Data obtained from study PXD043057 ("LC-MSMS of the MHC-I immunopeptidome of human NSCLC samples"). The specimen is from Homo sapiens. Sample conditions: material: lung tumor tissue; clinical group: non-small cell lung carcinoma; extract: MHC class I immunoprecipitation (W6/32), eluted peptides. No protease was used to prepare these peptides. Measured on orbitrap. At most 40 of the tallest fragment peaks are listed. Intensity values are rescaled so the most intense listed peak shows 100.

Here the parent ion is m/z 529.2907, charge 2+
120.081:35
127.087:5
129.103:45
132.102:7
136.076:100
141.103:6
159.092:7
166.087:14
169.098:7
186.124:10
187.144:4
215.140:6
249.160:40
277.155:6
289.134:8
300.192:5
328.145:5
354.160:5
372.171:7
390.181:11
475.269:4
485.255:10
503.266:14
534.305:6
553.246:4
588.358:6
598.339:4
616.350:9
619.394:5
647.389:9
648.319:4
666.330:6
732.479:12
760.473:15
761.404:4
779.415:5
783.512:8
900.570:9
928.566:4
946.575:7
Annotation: imm F at 120.081, imm Y at 136.076, y1+ at 166.087, GK internal at 186.124, TL-CO internal at 187.144, TL internal at 215.140, a2+ at 249.160, b2+ at 277.155, CGK internal at 289.134, CGKT internal at 390.181, b6-H2O+ at 648.319, b6+ at 666.330, b7-H2O+ at 761.404, b7+ at 779.415
Rank 1: LYCGKTLLF
Match confidence: good
Modified residues: none
Chemical formula: C51H80N10O12S
Explained intensity: 53%
Bonds covered: 4 of 8
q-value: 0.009
Protein match: JNK1/MAPK8-associated membrane protein (JKAMP, Q9P055)
Location: 12-20
Stretches of unproven order: L1-Y2, C3-T6